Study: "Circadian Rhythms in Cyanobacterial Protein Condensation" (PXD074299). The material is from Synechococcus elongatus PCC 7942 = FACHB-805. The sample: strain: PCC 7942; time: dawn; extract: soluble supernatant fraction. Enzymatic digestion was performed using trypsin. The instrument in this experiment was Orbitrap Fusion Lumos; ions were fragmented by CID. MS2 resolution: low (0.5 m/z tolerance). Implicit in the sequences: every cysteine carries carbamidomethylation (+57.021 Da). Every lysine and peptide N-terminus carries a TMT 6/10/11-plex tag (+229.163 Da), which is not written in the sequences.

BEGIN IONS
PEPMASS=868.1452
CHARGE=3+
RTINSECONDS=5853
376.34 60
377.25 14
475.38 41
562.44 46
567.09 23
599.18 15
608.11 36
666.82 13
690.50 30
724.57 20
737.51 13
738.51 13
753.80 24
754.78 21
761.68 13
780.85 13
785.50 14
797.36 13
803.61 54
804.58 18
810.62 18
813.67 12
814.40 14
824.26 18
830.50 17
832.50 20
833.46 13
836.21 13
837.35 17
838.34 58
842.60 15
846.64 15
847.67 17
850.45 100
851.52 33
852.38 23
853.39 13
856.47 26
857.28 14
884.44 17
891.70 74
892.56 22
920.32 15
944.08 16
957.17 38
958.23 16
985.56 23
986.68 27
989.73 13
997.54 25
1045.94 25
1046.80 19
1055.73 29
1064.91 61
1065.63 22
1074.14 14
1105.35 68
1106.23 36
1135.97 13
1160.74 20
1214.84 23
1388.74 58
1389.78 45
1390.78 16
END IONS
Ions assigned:
| m/z | ion |
|---|---|
| 376.34 | y1 +K |
| 475.38 | y2 +V |
| 562.44 | y3 +S |
| 690.50 | y4 +Q |
| 803.61 | y5 +L |
| 989.73 | y7 +SV |
| 1214.84 | y9 +PQ |
| 608.11 | y9(2+) |
| 1065.63 | y16(2+) |
| 737.51 | b4 |
| 884.44 | b5 +F |
| 997.54 | b6 +L |
| 1160.74 | b7 +Y |
| 1388.74 | b9 +DL |
| 957.17 | b14(2+) |
| 1064.91 | b16(2+) +QS |
| 891.70 | b13-H2O(2+) |
| 1055.73 | b16-H2O(2+) |
| 1105.35 | b17-H2O(2+) |
| 856.47 | a5 |
| 377.25 | y1 isotope |
| 804.58 | y5 isotope |
| 1389.78 | b9 isotope |
Peptide call: DQTYFLYDLPQSVLQSVK [99%]
Molecular formula: C115[13C]8H190N24[15N]2O35
Theoretical neutral mass: 2601.4096 Da
Mass error: +1.6 ppm
Intensity explained: 49%
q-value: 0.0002
Measured neutral mass: 2601.414 Da